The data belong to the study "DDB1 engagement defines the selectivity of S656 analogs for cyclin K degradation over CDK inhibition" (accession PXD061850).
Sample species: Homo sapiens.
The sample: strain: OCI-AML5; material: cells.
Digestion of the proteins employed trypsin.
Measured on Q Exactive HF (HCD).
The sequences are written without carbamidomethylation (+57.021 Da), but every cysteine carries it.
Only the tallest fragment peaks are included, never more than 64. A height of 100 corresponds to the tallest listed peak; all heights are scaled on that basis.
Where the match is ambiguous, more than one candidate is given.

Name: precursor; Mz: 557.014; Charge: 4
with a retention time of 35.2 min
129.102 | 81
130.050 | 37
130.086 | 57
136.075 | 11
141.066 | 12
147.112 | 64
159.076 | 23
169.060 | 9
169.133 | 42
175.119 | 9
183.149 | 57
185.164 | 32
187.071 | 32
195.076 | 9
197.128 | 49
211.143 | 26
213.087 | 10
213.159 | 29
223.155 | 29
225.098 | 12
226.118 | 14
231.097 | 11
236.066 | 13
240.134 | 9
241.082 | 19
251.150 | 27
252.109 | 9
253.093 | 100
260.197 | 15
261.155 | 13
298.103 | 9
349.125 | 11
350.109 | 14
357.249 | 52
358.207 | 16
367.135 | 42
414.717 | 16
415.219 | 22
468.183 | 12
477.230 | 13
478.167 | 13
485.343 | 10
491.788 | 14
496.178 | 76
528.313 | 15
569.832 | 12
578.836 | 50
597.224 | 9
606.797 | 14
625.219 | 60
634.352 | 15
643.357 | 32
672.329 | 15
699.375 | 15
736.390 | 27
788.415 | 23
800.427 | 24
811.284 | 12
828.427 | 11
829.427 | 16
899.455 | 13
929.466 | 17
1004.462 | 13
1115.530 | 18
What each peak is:
147.112	y1
260.197	y2
357.249	y3
485.343	y4
528.313	y9²⁺
578.836	y10²⁺
643.357	y11²⁺
736.390	y13²⁺
253.093	b2
367.135	b3
496.178	b4
625.219	b5
811.284	b7
129.102	y1-H2O
130.086	y1-NH3
569.832	y10-H2O²⁺
634.352	y11-H2O²⁺
349.125	b3-H2O
350.109	b3-NH3
478.167	b4-H2O
225.098	a2
468.183	a4
597.224	a5
141.066	int TG-H2O
159.076	int TG
169.060	int EG-H2O
183.149	int PI-CO
187.071	int EG
211.143	int PI
213.087	int ET-H2O
231.097	int ET
252.109	int HN
Hits:
* DHNEEEGEETGLRDEKPIK (prob. 99%)
Bond coverage: 13 of 18
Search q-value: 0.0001
From protein: Leucine-rich repeat flightless-interacting protein 1 (LRRFIP1, Q32MZ4)
Protein positions: 497-515
Neutral mass: 2224.027 Da
Order not shown by the fragments: D1-H2, G11-E15